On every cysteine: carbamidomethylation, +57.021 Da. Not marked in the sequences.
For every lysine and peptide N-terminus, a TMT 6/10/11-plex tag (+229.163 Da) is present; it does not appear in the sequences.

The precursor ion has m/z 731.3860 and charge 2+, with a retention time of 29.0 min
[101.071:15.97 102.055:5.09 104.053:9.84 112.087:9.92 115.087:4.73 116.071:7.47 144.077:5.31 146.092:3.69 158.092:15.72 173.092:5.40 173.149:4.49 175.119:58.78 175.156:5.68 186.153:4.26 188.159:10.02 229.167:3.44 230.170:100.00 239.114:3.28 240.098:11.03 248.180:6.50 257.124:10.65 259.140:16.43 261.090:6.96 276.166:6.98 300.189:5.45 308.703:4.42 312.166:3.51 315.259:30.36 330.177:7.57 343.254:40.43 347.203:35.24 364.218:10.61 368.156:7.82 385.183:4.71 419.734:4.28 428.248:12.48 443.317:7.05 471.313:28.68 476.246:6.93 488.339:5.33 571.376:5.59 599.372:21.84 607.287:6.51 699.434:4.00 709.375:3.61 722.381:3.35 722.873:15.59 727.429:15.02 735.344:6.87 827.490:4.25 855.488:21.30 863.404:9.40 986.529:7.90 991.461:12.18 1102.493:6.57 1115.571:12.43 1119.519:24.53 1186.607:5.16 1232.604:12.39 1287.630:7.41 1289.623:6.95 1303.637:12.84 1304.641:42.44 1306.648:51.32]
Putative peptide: LQQQQMEATR, almost certain, 99%
Modifications: only the fixed ones; Molecular formula: C57[13C]4H105N18[15N]O20S; Theoretical neutral mass: 1460.7609 Da; Precursor mass error: -2.3 ppm; Matched intensity: 70%; Protein's organism: Oreochromis niloticus; Neutral mass: 1460.757 Da
Fragment assignments:
[101.071:15.97(imm Q) 102.055:5.09(imm E) 104.053:9.84(imm M) 112.087:9.92(imm R-NH3) 115.087:4.73(unknown) 116.071:7.47(unknown) 144.077:5.31(unknown) 146.092:3.69(unknown) 158.092:15.72(y1-NH3) 173.092:5.40(internal-AT) 173.149:4.49(unknown) 175.119:58.78(y1) 175.156:5.68(unknown) 186.153:4.26(unknown) 188.159:10.02(unknown) 229.167:3.44(unknown) 230.170:100.00(cleaved tag) 239.114:3.28(unknown) 240.098:11.03(unknown) 248.180:6.50(unknown) 257.124:10.65(internal-QQ) 259.140:16.43(y2-NH3) 261.090:6.96(internal-ME) 276.166:6.98(y2) 300.189:5.45(unknown) 308.703:4.42(unknown) 312.166:3.51(unknown) 315.259:30.36(a1) 330.177:7.57(y3-NH3) 343.254:40.43(b1) 347.203:35.24(y3) 364.218:10.61(unknown) 368.156:7.82(unknown) 385.183:4.71(internal-QQQ) 419.734:4.28(unknown) 428.248:12.48(unknown) 443.317:7.05(a2) 471.313:28.68(b2) 476.246:6.93(y4) 488.339:5.33(unknown) 571.376:5.59(a3) 599.372:21.84(b3) 607.287:6.51(y5) 699.434:4.00(a4) 709.375:3.61(unknown) 722.381:3.35(p-H2O++) 722.873:15.59(p-NH3++) 727.429:15.02(b4) 735.344:6.87(y6) 827.490:4.25(a5) 855.488:21.30(b5) 863.404:9.40(y7) 986.529:7.90(b6) 991.461:12.18(y8) 1102.493:6.57(y9-NH3) 1115.571:12.43(b7) 1119.519:24.53(y9) 1186.607:5.16(b8) 1232.604:12.39(unknown) 1287.630:7.41(unknown) 1289.623:6.95(unknown) 1303.637:12.84(unknown) 1304.641:42.44(unknown) 1306.648:51.32(unknown)]

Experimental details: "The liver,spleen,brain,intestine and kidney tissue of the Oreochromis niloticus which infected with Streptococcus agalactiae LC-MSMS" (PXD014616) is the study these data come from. The sample material stems from Oreochromis niloticus niloticus. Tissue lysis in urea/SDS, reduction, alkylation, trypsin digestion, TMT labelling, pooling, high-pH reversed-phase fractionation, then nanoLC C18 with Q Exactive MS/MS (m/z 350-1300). Recorded for this sample: fraction: 10. Proteins were digested with trypsin. Which instrument and fragmentation? Q Exactive and HCD.